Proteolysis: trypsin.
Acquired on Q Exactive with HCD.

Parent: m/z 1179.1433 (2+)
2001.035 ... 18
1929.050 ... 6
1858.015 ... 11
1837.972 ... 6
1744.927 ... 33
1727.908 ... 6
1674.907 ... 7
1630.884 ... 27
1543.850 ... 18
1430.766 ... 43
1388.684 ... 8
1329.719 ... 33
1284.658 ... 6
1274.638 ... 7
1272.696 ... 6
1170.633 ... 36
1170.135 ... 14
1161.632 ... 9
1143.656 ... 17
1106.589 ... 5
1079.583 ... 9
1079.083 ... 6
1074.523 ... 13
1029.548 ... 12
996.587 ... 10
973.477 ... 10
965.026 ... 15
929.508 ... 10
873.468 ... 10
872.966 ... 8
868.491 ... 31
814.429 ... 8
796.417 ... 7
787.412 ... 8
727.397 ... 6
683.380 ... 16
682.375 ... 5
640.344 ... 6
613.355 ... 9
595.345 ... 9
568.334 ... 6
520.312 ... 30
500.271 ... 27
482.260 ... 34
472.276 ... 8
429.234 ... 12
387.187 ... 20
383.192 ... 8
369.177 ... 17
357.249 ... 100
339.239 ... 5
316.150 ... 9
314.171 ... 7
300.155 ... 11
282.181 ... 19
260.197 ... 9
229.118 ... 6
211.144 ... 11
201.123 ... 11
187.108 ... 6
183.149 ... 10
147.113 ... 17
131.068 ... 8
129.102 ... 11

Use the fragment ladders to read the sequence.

With a charge of 2+, the precursor at m/z 1179.1433 amounts to 2356.272 Da as a neutral molecule.

y ladder as read from the C-terminus, with water plus a proton (19.018) as the base:
y1 147.113: +128.095 = K
y2 260.197: +113.084 = L/I
y3 357.249: +97.052 = P
y4 520.312: +163.063 = Y
y5 683.380: +163.068 = Y
y7 868.491: +185.111 = a gap that fits G + K (order open)
y8 996.587: +128.096 = K
y9 1143.656: +147.069 = F
y10 1272.696: +129.040 = E
y11 1329.719: +57.023 = G
y12 1430.766: +101.047 = T
y13 1543.850: +113.084 = L/I
y14 1630.884: +87.034 = S
y15 1744.927: +114.043 = N
y16 1858.015: +113.088 = L/I
y17 1929.050: +71.035 = A
Step from the final y ion to the whole peptide (MH+): 428.23 = an unread stretch

b series, N-terminal end first, starting from the mass of a proton (1.007):
b2 201.123: +200.116 = a gap that fits L/I + S, or T + V (order open)
b4 429.234: +228.111 = a gap that fits D + L/I, or E + V, or M + P (order open)
b5 500.271: +71.037 = A
b6 613.355: +113.084 = L/I
b7 727.397: +114.042 = N
b8 814.429: +87.032 = S
b(n) 1674.907: +860.478 = an unread stretch
b(n) 1837.972: +163.065 = Y
b(n) 2001.035: +163.063 = Y
Going from the last b ion to the whole peptide (MH+ minus water): 338.23 = an unread stretch

So far the sequence reads <gap 200.116><gap 228.111>ALNSLTGEFK<gap 185.111>YYPLK, with masses in place of the unread parts. Mass does not tell L from I, so L stands for either.

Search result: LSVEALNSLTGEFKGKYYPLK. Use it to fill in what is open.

LS weighs 200.116, for the gap of 200.116.
VE weighs 228.111, for the gap of 228.111.
GK weighs 185.116, for the gap of 185.111.
The whole peptide comes to 2356.268 Da, against 2356.272 measured.

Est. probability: 99%
Peak labels: 357.249 = y3; 1430.766 = y12; 1170.633 = parent-NH3^2; 482.260 = b5-H2O; 1744.927 = y15; 1329.719 = y11; 868.491 = y7; 520.312 = y4; 500.271 = b5; 1630.884 = y14; 387.187 = int. SVEA; 282.181 = b3-H2O; 2001.035 = b18; 1543.850 = y13; 1143.656 = y9; 147.113 = y1; 683.380 = y5; 965.026 = y17^2; 1170.135 = parent-H2O^2; 429.234 = b4; 1029.548 = y18^2; 300.155 = int. VEA; 211.144 = int. PL; 129.102 = y1-H2O; 201.123 = b2; 1858.015 = y16; 996.587 = y8; 929.508 = y16^2; 183.149 = int. PL-CO; 873.468 = y15^2 13C; 595.345 = b6-H2O; 316.150 = int. SVE; 260.197 = y2; 613.355 = b6; 1079.583 = y19^2 13C; 472.276 = a5; 872.966 = y15^2; 814.429 = b8; 796.417 = b8-H2O; 1674.907 = b16; 314.171 = int. EAL; 1272.696 = y10; 1727.908 = y15-NH3; 229.118 = int. VE; 187.108 = int. SV; 1079.083 = y19^2; 1837.972 = b17; 727.397 = b7; 1929.050 = y17; 339.239 = y3-H2O